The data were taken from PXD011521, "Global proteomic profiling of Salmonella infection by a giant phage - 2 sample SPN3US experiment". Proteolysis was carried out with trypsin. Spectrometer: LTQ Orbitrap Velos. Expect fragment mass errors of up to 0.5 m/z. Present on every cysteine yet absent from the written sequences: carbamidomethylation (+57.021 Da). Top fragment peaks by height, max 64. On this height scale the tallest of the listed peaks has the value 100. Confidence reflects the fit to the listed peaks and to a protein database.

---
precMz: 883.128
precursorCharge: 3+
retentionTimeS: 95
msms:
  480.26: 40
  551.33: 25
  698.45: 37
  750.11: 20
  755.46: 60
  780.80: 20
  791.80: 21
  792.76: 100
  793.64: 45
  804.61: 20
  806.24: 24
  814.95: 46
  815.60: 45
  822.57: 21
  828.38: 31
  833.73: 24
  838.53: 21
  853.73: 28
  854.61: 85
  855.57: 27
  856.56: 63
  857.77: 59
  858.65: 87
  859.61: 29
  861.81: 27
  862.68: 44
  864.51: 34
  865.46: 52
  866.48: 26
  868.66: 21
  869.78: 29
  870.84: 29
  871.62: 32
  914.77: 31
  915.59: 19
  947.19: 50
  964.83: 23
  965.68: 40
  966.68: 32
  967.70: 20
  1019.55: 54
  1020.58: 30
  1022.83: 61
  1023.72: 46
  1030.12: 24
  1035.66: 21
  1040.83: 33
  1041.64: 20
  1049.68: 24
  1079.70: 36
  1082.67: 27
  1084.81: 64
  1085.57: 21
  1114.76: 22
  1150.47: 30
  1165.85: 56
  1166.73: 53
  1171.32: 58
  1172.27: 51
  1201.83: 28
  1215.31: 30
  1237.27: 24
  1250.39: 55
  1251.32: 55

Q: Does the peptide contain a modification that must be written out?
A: No modification to report.

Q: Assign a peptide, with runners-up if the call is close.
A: ILGLKPTVIFADQTMYTGFAYAAR
Match confidence: 99%

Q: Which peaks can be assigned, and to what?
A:
b20^2+	1084.81
y8	856.56
y7	755.46
y9	1019.55
b17^2+	947.19
b15^2+	814.95
y4	480.26
y6	698.45
y10	1150.47
y9 isotope	1020.58
b22^2+	1201.83
b10	1082.67
y5	551.33
b23^2+	1237.27
b15-18^2+	806.24
b8	822.57
y8-18	838.53
b8-18	804.61

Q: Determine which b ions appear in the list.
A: b8, b10, b15, b17, b20, b22 and b23.